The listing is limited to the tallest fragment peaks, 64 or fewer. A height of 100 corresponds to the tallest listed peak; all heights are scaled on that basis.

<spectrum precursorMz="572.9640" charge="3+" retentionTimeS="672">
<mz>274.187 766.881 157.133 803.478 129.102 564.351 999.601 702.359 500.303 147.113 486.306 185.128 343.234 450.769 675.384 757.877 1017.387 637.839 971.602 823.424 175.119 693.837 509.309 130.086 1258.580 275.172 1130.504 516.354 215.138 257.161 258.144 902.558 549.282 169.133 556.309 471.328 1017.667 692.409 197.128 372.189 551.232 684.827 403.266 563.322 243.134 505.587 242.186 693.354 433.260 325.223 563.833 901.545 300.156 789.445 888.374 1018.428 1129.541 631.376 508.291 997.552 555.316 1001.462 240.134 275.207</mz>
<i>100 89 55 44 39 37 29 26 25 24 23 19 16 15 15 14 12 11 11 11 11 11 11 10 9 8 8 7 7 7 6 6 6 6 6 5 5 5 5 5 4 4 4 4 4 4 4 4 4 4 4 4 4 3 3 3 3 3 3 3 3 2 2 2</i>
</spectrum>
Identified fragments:
766.881	y13²⁺
157.133	a2
129.102	y1-H2O
702.359	y12²⁺
147.113	y1
185.128	b2
757.877	y13-H2O²⁺
637.839	y11²⁺
823.424	y14²⁺
130.086	y1-NH3
275.172	y2
516.354	y4
257.161	y2-H2O
258.144	y2-NH3
549.282	y14³⁺
403.266	y3
693.354	y12-H2O²⁺
300.156	int ADL
789.445	y7
631.376	y5
Likeliest peptide: ALEEAREESADLKQK
Match confidence: 0.99
Bonds covered: 10 of 14; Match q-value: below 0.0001; Species: Akkermansia muciniphila; Observed mass: 1715.870 Da; Stretches of unproven order: A5-E8, S9-A10
Looks chimeric with: IYRLEKPVK (2+), giving y3 343.234, y4 471.328, b5 675.384, b6 803.478, b8 999.601

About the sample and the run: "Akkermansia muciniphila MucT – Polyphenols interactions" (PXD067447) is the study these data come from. Taxon: Akkermansia muciniphila ATCC BAA-835. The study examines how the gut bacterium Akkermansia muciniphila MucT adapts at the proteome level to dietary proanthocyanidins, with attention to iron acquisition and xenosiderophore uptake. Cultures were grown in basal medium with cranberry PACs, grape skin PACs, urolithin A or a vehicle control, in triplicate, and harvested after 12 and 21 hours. The sample: strain: MucT (ATCC BAA-835); material: cells; medium: basal medium; treatment: vehicle control; time: 12 h. Peptides were produced with trypsin as the protease. Which instrument and fragmentation? Orbitrap Exploris 480 and HCD.